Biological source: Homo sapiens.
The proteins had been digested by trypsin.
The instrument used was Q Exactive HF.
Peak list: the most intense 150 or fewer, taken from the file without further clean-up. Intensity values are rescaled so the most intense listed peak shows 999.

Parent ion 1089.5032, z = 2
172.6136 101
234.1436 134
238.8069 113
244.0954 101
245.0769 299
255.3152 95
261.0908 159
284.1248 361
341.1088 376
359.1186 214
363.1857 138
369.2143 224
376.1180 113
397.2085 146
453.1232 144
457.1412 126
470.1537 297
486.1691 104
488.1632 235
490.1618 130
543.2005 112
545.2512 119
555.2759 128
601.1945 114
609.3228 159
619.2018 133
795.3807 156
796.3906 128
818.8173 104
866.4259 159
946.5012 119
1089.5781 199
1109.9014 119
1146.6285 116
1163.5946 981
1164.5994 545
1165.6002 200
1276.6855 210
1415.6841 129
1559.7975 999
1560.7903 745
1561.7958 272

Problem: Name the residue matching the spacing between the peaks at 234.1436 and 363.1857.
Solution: Gap 129.0421: glutamate (E), residue mass 129.0426.

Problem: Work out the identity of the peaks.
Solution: 1559.7975 -> y15, 1163.5946 -> y11, 1560.7903 -> y15 isotope, 1164.5994 -> y11 isotope, 341.1088 -> b3-H2O, 284.1248 -> internal PAD, 245.0769 -> internal DE, 470.1537 -> b4-H2O, 1561.7958 -> y15 2nd isotope, 488.1632 -> b4, 369.2143 -> internal PSLA, 359.1186 -> b3, 1276.6855 -> y12, 1165.6002 -> y11 2nd isotope, 261.0908 -> internal EM, 609.3228 -> y5, 866.4259 -> y8, 795.3807 -> y7, 397.2085 -> internal PADL, 363.1857 -> y3, 234.1436 -> y2, 619.2018 -> b5, 490.1618 -> internal NDEM, 796.3906 -> y7 isotope, 555.2759 -> internal PSLAAD, 601.1945 -> b5-H2O, 376.1180 -> internal DEM, 244.0954 -> b2

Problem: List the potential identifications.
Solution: ENDEMPADLPSLAADFVESK
Probability: 0.99
Could also be: nothing close

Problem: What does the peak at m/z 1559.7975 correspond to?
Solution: That peak, m/z 1559.7975, is y15: the last 15 residues (PADLPSLAADFVESK), charge 1+.